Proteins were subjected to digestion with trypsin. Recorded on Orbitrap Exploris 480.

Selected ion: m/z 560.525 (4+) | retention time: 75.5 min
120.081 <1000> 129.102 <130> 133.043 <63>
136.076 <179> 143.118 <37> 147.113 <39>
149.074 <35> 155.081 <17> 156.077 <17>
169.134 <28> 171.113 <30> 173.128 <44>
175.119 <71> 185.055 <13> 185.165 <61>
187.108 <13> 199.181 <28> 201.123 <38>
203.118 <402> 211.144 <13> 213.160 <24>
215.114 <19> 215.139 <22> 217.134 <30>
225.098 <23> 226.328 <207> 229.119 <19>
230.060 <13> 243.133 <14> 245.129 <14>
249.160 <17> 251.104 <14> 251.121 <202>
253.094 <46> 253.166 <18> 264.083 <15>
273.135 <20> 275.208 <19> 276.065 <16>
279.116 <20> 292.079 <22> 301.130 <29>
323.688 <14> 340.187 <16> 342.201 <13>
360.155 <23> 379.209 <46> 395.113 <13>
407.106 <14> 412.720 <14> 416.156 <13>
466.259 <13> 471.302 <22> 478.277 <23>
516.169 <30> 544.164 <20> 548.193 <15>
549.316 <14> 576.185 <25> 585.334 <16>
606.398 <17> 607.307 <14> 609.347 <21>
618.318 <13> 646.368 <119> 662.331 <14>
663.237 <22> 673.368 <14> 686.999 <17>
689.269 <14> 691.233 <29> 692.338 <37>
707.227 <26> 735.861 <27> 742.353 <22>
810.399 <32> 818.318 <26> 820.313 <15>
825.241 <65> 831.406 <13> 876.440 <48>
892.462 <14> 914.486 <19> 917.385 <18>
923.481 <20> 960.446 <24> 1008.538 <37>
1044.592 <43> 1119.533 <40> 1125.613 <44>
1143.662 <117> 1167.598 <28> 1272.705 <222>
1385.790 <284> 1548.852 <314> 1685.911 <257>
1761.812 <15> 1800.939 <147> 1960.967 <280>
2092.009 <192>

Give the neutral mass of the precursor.
M = (m/z − 1.00728) × 4 = 2238.071 Da.

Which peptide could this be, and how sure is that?
FMC[+57.0215]DHYLEVLREPAVFGR
Confidence in the match: 99%
Other candidates: n/a

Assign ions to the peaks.
m/z 120.081: imm(F)
m/z 133.043: imm(C(cam))
m/z 136.076: imm(Y)
m/z 143.118: internal AV-CO
m/z 171.113: internal AV
m/z 175.119: y1
m/z 185.165: internal VL-CO
m/z 201.123: internal EV-CO
m/z 213.160: internal VL
m/z 215.114: y2-NH3
m/z 215.139: internal LE-CO
m/z 225.098: internal DH-CO
m/z 229.119: internal EV
m/z 243.133: internal LE
m/z 251.121: a2
m/z 253.094: internal DH
m/z 264.083: internal MC[+57.0215]-CO
m/z 273.135: internal HY-CO
m/z 276.065: internal C[+57.0215]D
m/z 279.116: b2
m/z 292.079: internal MC[+57.0215]
m/z 301.130: internal HY
m/z 323.688: y6++
m/z 342.201: internal LEV
m/z 379.209: y3
m/z 407.106: internal MC[+57.0215]D
m/z 416.156: internal DHY
m/z 466.259: y8++
m/z 478.277: y4
m/z 544.164: internal MC[+57.0215]DH
m/z 549.316: y5
m/z 576.185: internal C[+57.0215]DHY
m/z 646.368: y6
m/z 663.237: a5
m/z 691.233: b5
m/z 892.462: y15-NH3++
m/z 914.486: y8-NH3
m/z 1044.592: y9
m/z 1143.662: y10
m/z 1272.705: y11
m/z 1385.790: y12
m/z 1548.852: y13
m/z 1685.911: y14
m/z 1761.812: b14
m/z 1800.939: y15
m/z 1960.967: y16
m/z 2092.009: y17

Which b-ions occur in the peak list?
b2, b5 and b14.

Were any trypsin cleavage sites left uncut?
1 left uncut: after R11.